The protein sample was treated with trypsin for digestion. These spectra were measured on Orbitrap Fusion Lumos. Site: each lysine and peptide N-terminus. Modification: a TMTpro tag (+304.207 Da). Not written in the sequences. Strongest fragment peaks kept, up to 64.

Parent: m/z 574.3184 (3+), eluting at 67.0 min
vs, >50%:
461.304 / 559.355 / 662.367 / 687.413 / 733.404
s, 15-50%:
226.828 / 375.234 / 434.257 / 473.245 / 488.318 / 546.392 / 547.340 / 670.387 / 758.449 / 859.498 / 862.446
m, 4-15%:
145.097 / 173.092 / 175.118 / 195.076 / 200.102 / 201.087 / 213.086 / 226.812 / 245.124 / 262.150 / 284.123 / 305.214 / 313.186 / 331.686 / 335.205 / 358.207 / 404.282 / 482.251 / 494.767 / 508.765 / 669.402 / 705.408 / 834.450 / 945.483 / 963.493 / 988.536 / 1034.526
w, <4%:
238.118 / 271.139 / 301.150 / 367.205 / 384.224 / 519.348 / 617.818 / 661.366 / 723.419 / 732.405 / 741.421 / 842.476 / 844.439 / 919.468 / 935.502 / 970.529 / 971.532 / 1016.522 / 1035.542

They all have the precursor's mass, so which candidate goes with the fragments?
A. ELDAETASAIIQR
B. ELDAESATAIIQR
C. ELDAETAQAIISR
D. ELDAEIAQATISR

Candidate C: ELDAETAQAIISR.

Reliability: 99%
Peak annotations:
* 175.118 = y1
* 262.150 = y2
* 375.234 = y3
* 488.318 = y4
* 559.355 = y5
* 687.413 = y6
* 758.449 = y7
* 859.498 = y8
* 988.536 = y9
* 434.257 = b1
* 547.340 = b2
* 662.367 = b3
* 733.404 = b4
* 862.446 = b5
* 963.493 = b6
* 1034.526 = b7
* 245.124 = y2-NH3
* 358.207 = y3-NH3
* 669.402 = y6-H2O
* 670.387 = y6-NH3
* 335.205 = y6-H2O++
* 741.421 = y7-NH3
* 842.476 = y8-NH3
* 970.529 = y9-H2O
* 844.439 = b5-H2O
* 945.483 = b6-H2O
* 1016.522 = b7-H2O
* 519.348 = a2
* 705.408 = a4
* 834.450 = a5
* 935.502 = a6
* 145.097 = internal TA-CO
* 173.092 = internal TA
* 200.102 = internal AQ
* 201.087 = internal AE
* 271.139 = internal AQA
* 301.150 = internal TAQ
* 313.186 = internal QAI
* 384.224 = internal AQAI
* 305.214 = tag ion